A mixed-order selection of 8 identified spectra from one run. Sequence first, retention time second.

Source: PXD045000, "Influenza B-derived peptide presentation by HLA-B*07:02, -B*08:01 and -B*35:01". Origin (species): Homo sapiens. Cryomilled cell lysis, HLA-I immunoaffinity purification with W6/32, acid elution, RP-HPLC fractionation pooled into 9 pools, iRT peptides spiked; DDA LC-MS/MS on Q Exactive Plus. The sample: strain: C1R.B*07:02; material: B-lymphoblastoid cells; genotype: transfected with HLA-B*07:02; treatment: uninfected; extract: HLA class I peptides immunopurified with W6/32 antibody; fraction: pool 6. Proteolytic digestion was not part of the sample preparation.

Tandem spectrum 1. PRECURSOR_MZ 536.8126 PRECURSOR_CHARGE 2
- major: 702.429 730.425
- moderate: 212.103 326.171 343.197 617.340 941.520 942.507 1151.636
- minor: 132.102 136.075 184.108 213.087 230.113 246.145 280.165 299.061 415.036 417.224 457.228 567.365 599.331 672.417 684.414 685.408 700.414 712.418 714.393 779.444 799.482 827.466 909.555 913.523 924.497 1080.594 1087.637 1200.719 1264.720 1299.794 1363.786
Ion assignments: y1 +L at 132.102; y2 +N at 246.145; y3 +P at 343.197; y8 at 909.555; b3 +YPR at 417.224; b5 +LS at 617.340; b6 +I at 730.425; b8 +PN at 941.520; y3-NH3 at 326.171; b5-H2O at 599.331; b6-H2O at 712.418; b8-NH3 at 924.497; a6 at 702.429; a8 at 913.523; int(PN-CO) at 184.108; int(PN) at 212.103; int(PRLSI) at 567.365; immonium Y at 136.075
Ranking:
1. YPRLSIPNL | secure, 99%
Retention time: 56.6 min

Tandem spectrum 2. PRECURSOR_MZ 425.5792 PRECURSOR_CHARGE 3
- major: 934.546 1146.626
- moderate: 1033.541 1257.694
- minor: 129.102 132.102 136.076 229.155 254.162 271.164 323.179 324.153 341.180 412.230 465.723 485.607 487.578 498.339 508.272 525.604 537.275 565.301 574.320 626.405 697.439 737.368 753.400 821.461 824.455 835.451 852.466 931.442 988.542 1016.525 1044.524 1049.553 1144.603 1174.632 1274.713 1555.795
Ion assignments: y1 +L at 132.102; y6 at 821.461; y7 +L at 934.546; y9 +PD at 1146.626; b3 +KPD at 341.180; y9-NH3^2 at 565.301; b3-NH3 at 324.153; parent at 1274.713; int(PDLRRD) at 753.400; immonium Y at 136.076
Ranking:
1. KPDLRRDVYL | secure, 99%
Retention time: 30.9 min

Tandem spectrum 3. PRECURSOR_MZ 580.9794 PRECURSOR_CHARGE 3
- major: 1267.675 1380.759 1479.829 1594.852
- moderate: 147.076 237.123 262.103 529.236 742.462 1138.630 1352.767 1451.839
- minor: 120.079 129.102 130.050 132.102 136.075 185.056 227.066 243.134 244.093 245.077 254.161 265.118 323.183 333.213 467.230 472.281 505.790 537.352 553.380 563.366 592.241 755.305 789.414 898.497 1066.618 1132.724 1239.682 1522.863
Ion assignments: y1 +Q at 147.076; y2 +D at 262.103; b4 at 529.236; b4^2 at 265.118; b8^2 at 505.790; b9 +Q at 1138.630; b10 +E at 1267.675; b11 +I at 1380.759; b12 +V at 1479.829; b13 +D at 1594.852; y1-NH3 at 130.050; y2-H2O at 244.093; y2-NH3 at 245.077; b13-NH3^2 at 789.414; a10 at 1239.682; a11 at 1352.767; a12 at 1451.839; int(EI) at 243.134
Ranking:
1. REQDVRLLQEIVDQ | secure, 99%
Retention time: 53.1 min

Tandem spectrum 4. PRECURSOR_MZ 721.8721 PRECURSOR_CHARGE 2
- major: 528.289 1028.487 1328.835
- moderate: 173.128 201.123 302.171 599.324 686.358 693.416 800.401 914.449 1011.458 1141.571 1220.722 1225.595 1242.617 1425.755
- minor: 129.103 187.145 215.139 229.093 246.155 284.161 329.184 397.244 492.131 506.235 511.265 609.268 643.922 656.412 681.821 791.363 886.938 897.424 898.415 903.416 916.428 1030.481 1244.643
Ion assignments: y2 +RA at 246.155; y5 +PAN at 528.289; y6 +A at 599.324; y7 +S at 686.358; y8 +N at 800.401; y9 +N at 914.449; y10 +N at 1028.487; y11 +L at 1141.571; y12 +T at 1242.617; b2 +TV at 201.123; b3 +T at 302.171; y5-NH3 at 511.265; y9-NH3 at 897.424; y10-NH3 at 1011.458; y10-NH3^2 at 506.235; y12-NH3 at 1225.595; b3-H2O at 284.161; b4-H2O at 397.244; a2 at 173.128; int(TL-CO) at 187.145; int(TL) at 215.139; int(NN) at 229.093; int(TLN) at 329.184
Ranking:
1. TVTLNNNSAPANRA | secure, 99%
Retention time: 25.6 min

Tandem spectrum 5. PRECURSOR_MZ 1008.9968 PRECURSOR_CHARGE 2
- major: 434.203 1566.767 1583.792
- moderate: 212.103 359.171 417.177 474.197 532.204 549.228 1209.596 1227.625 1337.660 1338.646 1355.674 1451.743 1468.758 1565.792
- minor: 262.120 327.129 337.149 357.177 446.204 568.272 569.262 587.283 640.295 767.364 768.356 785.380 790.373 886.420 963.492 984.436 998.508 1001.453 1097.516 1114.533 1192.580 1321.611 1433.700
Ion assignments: y3 +NFG at 337.149; y4 +P at 434.203; y5 +D at 549.228; y7 +QI at 790.373; b7 at 785.380; b8 +T at 886.420; b9 +D at 1001.453; b10 +L at 1114.533; b11 +L at 1227.625; b12 +Q at 1355.674; b13 +I at 1468.758; b14 +D at 1583.792; y4-NH3 at 417.177; y5-NH3 at 532.204; b5-H2O at 568.272; b5-NH3 at 569.262; b6-NH3 at 640.295; b7-H2O at 767.364; b7-NH3 at 768.356; b9-NH3 at 984.436; b10-NH3 at 1097.516; b11-H2O at 1209.596; b12-H2O at 1337.660; b12-NH3 at 1338.646; b13-NH3 at 1451.743; b14-H2O at 1565.792; b14-NH3 at 1566.767; int(PN) at 212.103; int(NF) at 262.120; int(DPN) at 327.129; int(QID) at 357.177; int(PNF) at 359.171; int(DPNF) at 474.197
Ranking:
1. QKDDVAQTDLLQIDPNFG | secure, 99%
Retention time: 65.8 min

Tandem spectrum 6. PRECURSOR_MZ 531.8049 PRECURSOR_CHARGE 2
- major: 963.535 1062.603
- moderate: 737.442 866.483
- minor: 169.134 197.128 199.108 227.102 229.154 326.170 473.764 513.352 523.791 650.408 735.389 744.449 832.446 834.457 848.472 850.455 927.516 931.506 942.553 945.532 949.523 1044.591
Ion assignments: y2 +PL at 229.154; y4 +RK at 513.352; y5 +H at 650.408; y6 +S at 737.442; y7 +E at 866.483; y8 +P at 963.535; b2 +VP at 197.128; b3 +E at 326.170; b7 at 834.457; b8 +P at 931.506; y7-H2O at 848.472; y8-H2O at 945.532; y8-NH3^2 at 473.764; a2 at 169.134; parent at 1062.603; int(PE-CO) at 199.108; int(PE) at 227.102; int(PESHRK) at 735.389
Ranking:
1. VPESHRKPL | secure, 99%
Retention time: 17.9 min

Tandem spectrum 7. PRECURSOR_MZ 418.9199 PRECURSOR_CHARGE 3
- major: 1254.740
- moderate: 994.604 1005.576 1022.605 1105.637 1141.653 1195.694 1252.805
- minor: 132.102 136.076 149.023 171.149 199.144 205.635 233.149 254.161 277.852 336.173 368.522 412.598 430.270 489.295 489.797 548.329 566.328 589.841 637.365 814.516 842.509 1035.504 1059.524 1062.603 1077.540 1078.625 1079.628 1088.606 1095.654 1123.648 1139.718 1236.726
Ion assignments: y1 +L at 132.102; y2 +T at 233.149; b2 +RP at 254.161; b3^2 +R at 205.635; b7^2 at 430.270; b8 +Y at 1022.605; b9 +T at 1123.648; b7-NH3 at 842.509; b8-NH3 at 1005.576; b9-H2O at 1105.637; a8 at 994.604; a9 at 1095.654; parent at 1254.740; immonium Y at 136.076
Ranking:
1. RPRPRPVYTL | secure, 99%
Retention time: 25.1 min

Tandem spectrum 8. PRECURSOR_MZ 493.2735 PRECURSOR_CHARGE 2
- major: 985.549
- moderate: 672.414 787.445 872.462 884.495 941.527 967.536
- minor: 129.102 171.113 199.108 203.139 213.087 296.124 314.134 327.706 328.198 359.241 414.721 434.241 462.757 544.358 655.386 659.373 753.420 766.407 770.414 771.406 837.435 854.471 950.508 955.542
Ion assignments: y3 +ARL at 359.241; y5 +GK at 544.358; y6 +Q at 672.414; y7 +D at 787.445; y8 +P at 884.495; b2 +TP at 199.108; b3 +D at 314.134; y6-NH3 at 655.386; y6-NH3^2 at 328.198; y7-NH3 at 770.414; y8-NH3^2 at 434.241; b3-H2O at 296.124; a2 at 171.113; parent at 985.549
Ranking:
1. TPDQGKARL | secure, 99%
Retention time: 19.8 min